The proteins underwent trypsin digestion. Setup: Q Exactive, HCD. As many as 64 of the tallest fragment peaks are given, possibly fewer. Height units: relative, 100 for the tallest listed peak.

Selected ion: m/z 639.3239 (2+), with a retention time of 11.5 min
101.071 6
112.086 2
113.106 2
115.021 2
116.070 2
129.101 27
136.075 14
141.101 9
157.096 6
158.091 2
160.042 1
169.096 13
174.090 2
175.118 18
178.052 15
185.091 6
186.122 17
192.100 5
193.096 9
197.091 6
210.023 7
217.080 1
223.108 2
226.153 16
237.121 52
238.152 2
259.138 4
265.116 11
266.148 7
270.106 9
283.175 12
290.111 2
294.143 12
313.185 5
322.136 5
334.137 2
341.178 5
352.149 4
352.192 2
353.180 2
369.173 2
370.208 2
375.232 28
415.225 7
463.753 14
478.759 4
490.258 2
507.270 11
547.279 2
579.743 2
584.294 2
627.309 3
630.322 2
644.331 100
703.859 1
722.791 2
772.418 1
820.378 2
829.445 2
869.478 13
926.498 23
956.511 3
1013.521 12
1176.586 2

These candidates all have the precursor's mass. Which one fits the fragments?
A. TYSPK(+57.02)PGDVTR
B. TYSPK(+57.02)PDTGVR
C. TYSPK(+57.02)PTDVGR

Answer: A
b and y ions matched to peaks: 14 for A, 12 for B and 12 for C.

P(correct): 0.90
Peak identities: {"112.09": "immonium R-NH3", "136.08": "immonium Y", "157.10": "int SP-CO", "158.09": "y1-NH3", "175.12": "y1", "185.09": "int SP", "237.12": "a2", "259.14": "y2-NH3", "265.12": "b2", "270.11": "int PGD", "283.18": "int PK(+57.02)", "334.14": "b3-H2O", "352.15": "b3", "352.19": "int SPK(+57.02)-H2O", "369.17": "int PGDV", "370.21": "int SPK(+57.02)", "375.23": "y3", "415.23": "y7^2", "463.75": "y8^2", "490.26": "y4", "507.27": "y9^2", "547.28": "y5", "627.31": "y6-NH3", "630.32": "p-H2O^2", "644.33": "y6", "829.45": "y7", "926.50": "y8", "1013.52": "y9", "1176.59": "y10"}